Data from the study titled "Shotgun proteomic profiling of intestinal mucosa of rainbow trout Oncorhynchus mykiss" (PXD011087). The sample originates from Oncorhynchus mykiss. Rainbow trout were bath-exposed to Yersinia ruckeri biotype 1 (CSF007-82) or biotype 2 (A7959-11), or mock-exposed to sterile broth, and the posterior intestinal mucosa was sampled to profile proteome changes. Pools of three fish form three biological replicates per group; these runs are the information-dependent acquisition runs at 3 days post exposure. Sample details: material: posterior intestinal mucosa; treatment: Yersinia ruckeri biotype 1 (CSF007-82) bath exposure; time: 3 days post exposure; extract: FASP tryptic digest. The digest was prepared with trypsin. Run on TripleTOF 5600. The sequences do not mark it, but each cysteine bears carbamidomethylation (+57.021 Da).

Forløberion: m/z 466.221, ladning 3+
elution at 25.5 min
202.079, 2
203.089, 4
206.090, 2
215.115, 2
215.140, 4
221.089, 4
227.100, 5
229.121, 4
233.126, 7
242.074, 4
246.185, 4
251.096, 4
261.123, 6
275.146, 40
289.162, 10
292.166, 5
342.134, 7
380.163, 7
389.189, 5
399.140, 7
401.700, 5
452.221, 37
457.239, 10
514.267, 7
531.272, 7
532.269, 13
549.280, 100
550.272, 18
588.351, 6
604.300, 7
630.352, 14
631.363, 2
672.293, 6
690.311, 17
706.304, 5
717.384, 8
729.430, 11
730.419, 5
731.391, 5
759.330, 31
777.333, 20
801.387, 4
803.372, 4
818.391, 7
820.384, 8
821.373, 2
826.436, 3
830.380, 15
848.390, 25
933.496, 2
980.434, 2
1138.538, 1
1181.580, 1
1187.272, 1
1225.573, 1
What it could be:
- KYPEDGSAPYGGR | secure, 99%
Calculated monoisotopic mass: 1395.6419 Da | Share of listed intensity explained: 60% | Backbone bonds with an ion: 6 of 12 | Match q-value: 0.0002 | Stretches of unproven order: K1-Y2, P3-G6, G11-R13
Fragment ions: y2-NH3 = 215.115; int. YP = 261.123; y5 2+ = 275.146; y3 = 289.162; b2 = 292.166; b7-H2O 2+ = 380.163; y4 = 452.221; y5 = 549.280; b6-H2O = 672.293; b6 = 690.311; b7-H2O = 759.330; b7 = 777.333; a8 = 820.384; b8-H2O = 830.380; b8 = 848.390